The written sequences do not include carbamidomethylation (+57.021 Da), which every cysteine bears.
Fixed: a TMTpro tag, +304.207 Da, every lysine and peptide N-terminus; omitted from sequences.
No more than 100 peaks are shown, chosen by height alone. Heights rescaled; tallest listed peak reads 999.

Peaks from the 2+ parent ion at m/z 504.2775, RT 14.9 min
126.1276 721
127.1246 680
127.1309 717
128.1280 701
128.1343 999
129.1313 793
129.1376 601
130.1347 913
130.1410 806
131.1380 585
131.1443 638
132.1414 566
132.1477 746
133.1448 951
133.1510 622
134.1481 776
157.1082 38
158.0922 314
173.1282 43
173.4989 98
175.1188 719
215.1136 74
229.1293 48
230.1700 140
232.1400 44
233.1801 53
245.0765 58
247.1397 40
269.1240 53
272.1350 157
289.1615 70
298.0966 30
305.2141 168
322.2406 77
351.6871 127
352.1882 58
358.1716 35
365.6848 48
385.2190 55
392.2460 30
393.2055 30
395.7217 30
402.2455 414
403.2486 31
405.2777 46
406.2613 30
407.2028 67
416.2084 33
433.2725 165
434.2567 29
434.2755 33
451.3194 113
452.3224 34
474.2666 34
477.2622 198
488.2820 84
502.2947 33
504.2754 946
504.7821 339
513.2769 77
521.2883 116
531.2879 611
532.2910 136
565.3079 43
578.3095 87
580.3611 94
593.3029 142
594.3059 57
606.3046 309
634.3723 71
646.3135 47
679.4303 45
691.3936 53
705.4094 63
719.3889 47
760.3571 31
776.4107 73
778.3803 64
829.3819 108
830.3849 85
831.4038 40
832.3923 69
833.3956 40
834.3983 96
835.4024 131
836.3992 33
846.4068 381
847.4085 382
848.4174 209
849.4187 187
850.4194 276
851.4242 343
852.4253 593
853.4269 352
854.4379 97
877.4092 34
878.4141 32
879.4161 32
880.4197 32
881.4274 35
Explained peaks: {"128.1343": "reporter ion", "133.1448": "reporter ion", "504.2754": "precursor++", "130.1347": "reporter ion", "130.1410": "reporter ion", "129.1313": "reporter ion", "134.1481": "reporter ion", "132.1477": "reporter ion", "126.1276": "reporter ion", "175.1188": "y1+", "127.1309": "reporter ion", "128.1280": "reporter ion", "127.1246": "reporter ion", "131.1443": "reporter ion", "133.1510": "reporter ion", "531.2879": "y5+", "129.1376": "reporter ion", "131.1380": "reporter ion", "132.1414": "reporter ion", "402.2455": "y4+", "504.7821": "precursor++ iso1", "158.0922": "y1-NH3+", "606.3046": "b3+", "477.2622": "b2+", "305.2141": "tag ion", "272.1350": "y3-NH3+", "532.2910": "y5+ iso1", "578.3095": "a3+", "513.2769": "y5-H2O+", "215.1136": "y2-NH3+", "776.4107": "b5+", "289.1615": "y3+", "385.2190": "y4-NH3+", "691.3936": "a4+", "719.3889": "b4+", "646.3135": "y6+", "232.1400": "y2+", "157.1082": "y1-H2O+", "403.2486": "y4+ iso1"}
Peptide: GDEIGGR
Reliability: leaning, 70%

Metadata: Sample: Rattus norvegicus. Conditions of this sample: material: whole brain. Cleaved with trypsin. Measured on Orbitrap Fusion (HCD).